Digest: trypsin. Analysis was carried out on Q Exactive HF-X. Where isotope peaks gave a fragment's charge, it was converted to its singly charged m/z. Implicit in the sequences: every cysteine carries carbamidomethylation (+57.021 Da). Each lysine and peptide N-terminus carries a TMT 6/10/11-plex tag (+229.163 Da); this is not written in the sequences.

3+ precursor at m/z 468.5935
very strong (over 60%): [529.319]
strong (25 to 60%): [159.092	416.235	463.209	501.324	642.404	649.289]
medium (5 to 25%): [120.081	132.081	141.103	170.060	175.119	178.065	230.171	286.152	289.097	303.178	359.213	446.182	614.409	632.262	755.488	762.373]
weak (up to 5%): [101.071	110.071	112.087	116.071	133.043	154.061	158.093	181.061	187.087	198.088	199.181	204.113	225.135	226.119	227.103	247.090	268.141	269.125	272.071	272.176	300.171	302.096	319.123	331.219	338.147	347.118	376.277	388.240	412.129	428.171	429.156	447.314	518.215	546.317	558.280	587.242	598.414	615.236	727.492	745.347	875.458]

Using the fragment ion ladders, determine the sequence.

The precursor appears at m/z 468.5935 with charge 3+; its neutral mass is 1402.759 Da.

The y ions, taken from the C-terminus, build up from water plus a proton (19.018):
y1 175.119: +156.101 = R
y2 303.178: +128.059 = Q
y3 463.209: +160.031 = C(+57.02)
y4 649.289: +186.080 = W
y5 762.373: +113.084 = L/I
y6 875.458: +113.085 = L/I
From: last y ion; to: whole peptide (MH+); difference: 528.31 = tentatively L/I + W, after taking off the terminal +229.16, order unknown

From a start of one proton (1.007), the b ions read from the N-terminal end:
b1 359.213: +358.206 = E with the terminal +229.16
b2 416.235: +57.022 = G
b3 529.319: +113.084 = L/I
b4 642.404: +113.085 = L/I
b5 755.488: +113.084 = L/I

We match the spectrum to EGLLLWCQR, calculated mass 1402.759 Da. Telling L from I takes more than these masses.

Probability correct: 99%
Matched peaks: b3 at 529.319; y4 at 649.289; b2 at 416.235; a3 at 501.324; immonium W at 159.092; b4 at 642.404; y3 at 463.209; y1 at 175.119; y5 at 762.373; a4 at 614.409; b1 at 359.213; y4-NH3 at 632.262; cleaved tag at 230.171; y2 at 303.178; y2-NH3 at 286.152; y3-NH3 at 446.182; b5 at 755.488; internal CQ at 289.097; immonium C(cam) at 133.043; y1-NH3 at 158.093; a1 at 331.219; internal WC at 347.118; a2 at 388.240; internal LW-CO at 272.176; internal LW at 300.171; a5 at 727.492; immonium R-NH3 at 112.087; internal WC-CO at 319.123; immonium Q at 101.071; y5-NH3 at 745.347; y6 at 875.458